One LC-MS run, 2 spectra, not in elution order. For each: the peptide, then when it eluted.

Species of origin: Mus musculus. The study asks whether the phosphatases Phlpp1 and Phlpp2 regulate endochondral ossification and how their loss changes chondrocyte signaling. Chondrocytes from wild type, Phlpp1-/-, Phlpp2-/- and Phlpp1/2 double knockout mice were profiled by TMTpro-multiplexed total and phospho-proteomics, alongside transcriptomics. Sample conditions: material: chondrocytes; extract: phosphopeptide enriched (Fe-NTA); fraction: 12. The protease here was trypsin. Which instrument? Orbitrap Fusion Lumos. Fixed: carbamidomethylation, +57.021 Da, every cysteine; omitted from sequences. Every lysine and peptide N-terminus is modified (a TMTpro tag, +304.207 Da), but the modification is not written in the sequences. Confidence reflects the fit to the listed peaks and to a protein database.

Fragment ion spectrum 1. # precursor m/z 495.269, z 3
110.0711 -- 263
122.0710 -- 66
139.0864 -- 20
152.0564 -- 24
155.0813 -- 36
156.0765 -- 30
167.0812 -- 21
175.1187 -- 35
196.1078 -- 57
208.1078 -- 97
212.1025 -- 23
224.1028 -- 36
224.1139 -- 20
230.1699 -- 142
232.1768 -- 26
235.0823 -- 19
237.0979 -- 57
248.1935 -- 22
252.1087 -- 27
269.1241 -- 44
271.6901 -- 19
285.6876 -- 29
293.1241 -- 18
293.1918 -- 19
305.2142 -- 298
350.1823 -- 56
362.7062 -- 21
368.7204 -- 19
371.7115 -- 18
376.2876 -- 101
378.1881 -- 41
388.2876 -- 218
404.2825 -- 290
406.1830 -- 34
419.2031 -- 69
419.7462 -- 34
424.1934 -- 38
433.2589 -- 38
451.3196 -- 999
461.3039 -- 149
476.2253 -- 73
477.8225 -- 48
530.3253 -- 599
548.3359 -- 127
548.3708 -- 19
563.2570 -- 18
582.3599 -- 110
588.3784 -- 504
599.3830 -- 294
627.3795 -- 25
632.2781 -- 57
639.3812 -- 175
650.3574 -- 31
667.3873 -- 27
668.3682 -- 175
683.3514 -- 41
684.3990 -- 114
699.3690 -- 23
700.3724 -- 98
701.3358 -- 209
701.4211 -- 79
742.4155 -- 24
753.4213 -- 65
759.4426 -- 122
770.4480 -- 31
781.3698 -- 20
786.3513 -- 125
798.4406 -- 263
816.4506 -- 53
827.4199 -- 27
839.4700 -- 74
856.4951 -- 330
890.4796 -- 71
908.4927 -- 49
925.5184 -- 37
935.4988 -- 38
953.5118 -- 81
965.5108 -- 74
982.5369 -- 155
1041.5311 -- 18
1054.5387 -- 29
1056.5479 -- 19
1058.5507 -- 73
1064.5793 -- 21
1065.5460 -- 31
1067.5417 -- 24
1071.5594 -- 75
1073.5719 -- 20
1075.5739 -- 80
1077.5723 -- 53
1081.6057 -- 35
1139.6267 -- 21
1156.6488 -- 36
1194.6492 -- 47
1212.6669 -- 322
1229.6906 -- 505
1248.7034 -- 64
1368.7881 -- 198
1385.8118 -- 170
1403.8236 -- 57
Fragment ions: 451.3196 (y1 +K) | 588.3784 (y2 +H) | 759.4426 (y4 +GN) | 856.4951 (y5 +P) | 404.2825 (b1 +V) | 461.3039 (b2 +G) | 742.4155 (y4-NH3) | 371.7115 (y4-NH3++) | 839.4700 (y5-NH3) | 925.5184 (y6-H3PO4) | 982.5369 (y7-H3PO4) | 530.3253 (b3-H3PO4) | 627.3795 (b4-H3PO4) | 684.3990 (b5-H3PO4) | 798.4406 (b6-H3PO4) | 935.4988 (b7-H3PO4) | 376.2876 (a1) | 155.0813 (int PG) | 224.1139 (int NH-CO) | 252.1087 (int NH) | 269.1241 (int PGN) | 406.1830 (int PGNH) | 110.0711 (imm(H)) | 305.2142 (whole tag)
Peptide matches:
* VGS(+79.97)PGNHK [99%]
tR = 40.2 min

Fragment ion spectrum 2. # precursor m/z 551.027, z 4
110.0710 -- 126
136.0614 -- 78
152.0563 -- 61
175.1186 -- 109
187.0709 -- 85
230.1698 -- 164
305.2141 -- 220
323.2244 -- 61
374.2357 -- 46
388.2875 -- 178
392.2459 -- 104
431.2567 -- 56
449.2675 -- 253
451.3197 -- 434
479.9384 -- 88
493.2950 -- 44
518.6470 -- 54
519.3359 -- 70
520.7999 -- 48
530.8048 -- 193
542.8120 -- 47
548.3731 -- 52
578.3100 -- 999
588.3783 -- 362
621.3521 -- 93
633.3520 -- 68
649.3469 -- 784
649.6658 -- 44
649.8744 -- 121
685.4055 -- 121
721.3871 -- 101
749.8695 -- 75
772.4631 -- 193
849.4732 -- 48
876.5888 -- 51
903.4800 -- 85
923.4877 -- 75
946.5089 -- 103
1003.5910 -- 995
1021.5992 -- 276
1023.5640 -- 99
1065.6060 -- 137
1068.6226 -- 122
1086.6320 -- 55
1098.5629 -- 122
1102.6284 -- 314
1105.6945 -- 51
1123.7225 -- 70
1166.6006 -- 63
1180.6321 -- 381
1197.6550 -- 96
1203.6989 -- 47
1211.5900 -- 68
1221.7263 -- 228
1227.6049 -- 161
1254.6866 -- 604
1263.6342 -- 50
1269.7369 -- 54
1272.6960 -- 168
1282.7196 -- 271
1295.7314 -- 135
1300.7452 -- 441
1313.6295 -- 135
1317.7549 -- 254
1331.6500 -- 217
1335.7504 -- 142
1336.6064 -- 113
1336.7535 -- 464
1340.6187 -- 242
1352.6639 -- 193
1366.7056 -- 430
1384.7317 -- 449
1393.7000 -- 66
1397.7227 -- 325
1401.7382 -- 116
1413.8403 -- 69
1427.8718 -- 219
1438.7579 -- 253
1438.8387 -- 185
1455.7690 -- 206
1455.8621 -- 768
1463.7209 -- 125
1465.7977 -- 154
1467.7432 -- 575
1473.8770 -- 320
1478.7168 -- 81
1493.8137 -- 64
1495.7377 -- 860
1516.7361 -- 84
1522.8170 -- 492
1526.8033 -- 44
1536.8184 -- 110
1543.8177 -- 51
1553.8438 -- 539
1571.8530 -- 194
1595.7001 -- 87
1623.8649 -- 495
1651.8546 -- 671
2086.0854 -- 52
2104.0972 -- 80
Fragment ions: 451.3197 (y1 +K) | 588.3783 (y2 +H) | 772.4631 (y4 +PS) | 1166.6006 (y7 +ARS(+79.97)) | 1352.6639 (y9 +GE) | 392.2459 (b1 +S) | 449.2675 (b2 +G) | 578.3100 (b3 +E) | 649.3469 (b4 +A) | 1068.6226 (y7-H3PO4) | 1197.6550 (y8-H3PO4) | 1254.6866 (y9-H3PO4) | 431.2567 (b2-H2O) | 1331.6500 (b11-H3PO4) | 1595.7001 (b13-H2O) | 621.3521 (a4) | 110.0710 (imm(H)) | 305.2141 (whole tag)
Peptide matches:
* SGEAAEGEARS(+79.97)PSHK [98%]
tR = 31.3 min